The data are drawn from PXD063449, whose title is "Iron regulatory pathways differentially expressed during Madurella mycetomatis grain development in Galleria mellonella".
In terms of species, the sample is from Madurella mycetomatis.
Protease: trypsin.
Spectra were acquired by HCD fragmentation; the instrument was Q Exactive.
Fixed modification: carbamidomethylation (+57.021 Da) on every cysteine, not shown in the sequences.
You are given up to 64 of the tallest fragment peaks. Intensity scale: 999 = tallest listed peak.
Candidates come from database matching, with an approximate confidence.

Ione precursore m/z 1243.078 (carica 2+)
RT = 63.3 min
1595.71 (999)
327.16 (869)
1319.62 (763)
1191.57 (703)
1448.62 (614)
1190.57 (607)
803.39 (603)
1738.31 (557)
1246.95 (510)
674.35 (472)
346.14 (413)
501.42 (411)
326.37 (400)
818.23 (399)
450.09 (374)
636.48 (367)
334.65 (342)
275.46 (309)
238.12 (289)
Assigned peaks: 674.35 (y6), 803.39 (y7), 1190.57 (y11), 1595.71 (y14), 327.16 (int. PTQ), 1191.57 (y11+i)
Assignment: [Acetyl]-SSFSPTQIFEEGTTQEKGENAR
Reliability: 60%
Other candidates: other (confidence 40%)
Neutral mass: 2484.141 Da